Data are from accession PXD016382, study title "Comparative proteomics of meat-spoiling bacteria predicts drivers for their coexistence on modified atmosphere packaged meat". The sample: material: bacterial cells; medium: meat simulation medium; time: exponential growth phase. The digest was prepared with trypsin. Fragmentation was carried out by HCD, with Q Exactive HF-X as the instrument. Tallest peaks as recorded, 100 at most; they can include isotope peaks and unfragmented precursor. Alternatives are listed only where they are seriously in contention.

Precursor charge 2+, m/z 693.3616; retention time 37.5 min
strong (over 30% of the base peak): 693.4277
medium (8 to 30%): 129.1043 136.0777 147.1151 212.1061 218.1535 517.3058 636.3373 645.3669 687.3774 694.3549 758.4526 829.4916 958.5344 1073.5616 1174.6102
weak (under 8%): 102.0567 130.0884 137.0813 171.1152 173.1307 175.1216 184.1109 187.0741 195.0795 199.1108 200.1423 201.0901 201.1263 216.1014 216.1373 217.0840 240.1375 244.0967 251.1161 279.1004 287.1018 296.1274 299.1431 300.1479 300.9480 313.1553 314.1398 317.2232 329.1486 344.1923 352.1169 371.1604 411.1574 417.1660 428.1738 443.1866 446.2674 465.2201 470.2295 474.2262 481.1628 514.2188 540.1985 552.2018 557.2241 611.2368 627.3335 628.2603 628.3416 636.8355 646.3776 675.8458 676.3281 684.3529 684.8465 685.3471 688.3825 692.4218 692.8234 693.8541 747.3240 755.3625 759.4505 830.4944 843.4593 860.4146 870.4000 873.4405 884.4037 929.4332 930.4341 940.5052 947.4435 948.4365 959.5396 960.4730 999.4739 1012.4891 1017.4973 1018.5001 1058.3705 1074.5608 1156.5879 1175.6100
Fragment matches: 147.1151 -> y1, 218.1535 -> y2, 317.2232 -> y3, 446.2674 -> y4, 517.3058 -> y5, 645.3669 -> y6, 758.4526 -> y7, 829.4916 -> y8, 958.5344 -> y9, 1073.5616 -> y10, 1174.6102 -> y11, 636.3373 -> y12^2, 212.1061 -> b2, 313.1553 -> b3, 557.2241 -> b5, 628.2603 -> b6, 129.1043 -> y1-H2O, 130.0884 -> y1-NH3, 200.1423 -> y2-H2O, 201.1263 -> y2-NH3, 627.3335 -> y12-H2O^2, 195.0795 -> b2-NH3, 296.1274 -> b3-NH3, 411.1574 -> b4-NH3, 540.1985 -> b5-NH3, 611.2368 -> b6-NH3, 184.1109 -> a2, 684.3529 -> parent-H2O^2, 171.1152 -> VA internal, 199.1108 -> PT internal, 201.0901 -> EA internal, 217.0840 -> TD internal, 314.1398 -> PTD internal, 329.1486 -> QAE internal, 417.1660 -> TDEA internal, 443.1866 -> PTDE internal, 514.2188 -> PTDEA internal, 102.0567 -> imm(E), 636.8355 -> y12^2 M+1, 759.4505 -> y7 M+1, 830.4944 -> y8 M+1, 959.5396 -> y9 M+1, 1074.5608 -> y10 M+1, 1175.6100 -> y11 M+1
Ranking: {"NPTDEAIQAEVAK": "high, 99%"}
Chemical formula: C58H96N16O23
Bond coverage: 12 of 12
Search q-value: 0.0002
Protein match: Serine hydroxymethyltransferase (glyA, A0A1D2KDI9)
Protein positions: 386-398
Precursor neutral mass: 1384.709 Da
Order taken from the database: none